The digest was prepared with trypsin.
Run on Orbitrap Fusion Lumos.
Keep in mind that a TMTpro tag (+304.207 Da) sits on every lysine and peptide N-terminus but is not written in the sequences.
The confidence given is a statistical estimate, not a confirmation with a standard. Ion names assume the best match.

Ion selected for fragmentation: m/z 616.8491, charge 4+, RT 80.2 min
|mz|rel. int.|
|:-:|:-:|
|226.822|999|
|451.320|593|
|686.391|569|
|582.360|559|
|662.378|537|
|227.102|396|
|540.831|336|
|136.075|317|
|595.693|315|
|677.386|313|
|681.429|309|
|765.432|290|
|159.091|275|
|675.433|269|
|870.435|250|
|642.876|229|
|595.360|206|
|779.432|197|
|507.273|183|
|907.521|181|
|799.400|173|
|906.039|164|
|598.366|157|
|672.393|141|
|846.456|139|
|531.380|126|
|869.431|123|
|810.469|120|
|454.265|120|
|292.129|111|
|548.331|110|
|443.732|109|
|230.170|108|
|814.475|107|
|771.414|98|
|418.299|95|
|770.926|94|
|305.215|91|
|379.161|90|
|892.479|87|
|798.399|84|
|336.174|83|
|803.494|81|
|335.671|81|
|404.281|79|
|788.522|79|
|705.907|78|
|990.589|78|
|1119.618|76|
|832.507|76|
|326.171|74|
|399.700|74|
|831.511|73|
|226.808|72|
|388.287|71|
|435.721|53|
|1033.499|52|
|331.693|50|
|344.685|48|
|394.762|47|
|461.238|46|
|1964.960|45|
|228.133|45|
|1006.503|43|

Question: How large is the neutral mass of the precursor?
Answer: By the relation M = (m/z − 1.00728) × 4, M is 2463.367 Da.

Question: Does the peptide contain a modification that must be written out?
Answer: Negative.

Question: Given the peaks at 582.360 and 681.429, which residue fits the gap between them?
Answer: The spacing comes out at 99.069. That corresponds to valine (V), residue mass 99.068.

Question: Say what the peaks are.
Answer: 451.320 (y1 +K), 582.360 (y2 +M), 681.429 (y3 +V), 810.469 (y4 +E), 907.521 (y5 +P), 454.265 (y5^2), 404.281 (b1 +V), 540.831 (b4^2 +EDK), 642.876 (b6^2 +FG), 686.391 (b7^2 +S), 779.432 (b8^2 +W), 892.479 (b10^2 +PE), 677.386 (b7-H2O^2), 292.129 (internal-FGS), 326.171 (internal-PEV), 159.091 (Imm-W), 305.215 (whole tag)

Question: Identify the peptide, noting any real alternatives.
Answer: VEDKFGSWPEVMK
Estimated confidence: 0.99

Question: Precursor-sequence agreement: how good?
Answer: By calculation the m/z is 616.8486, which means an error of +0.8 ppm.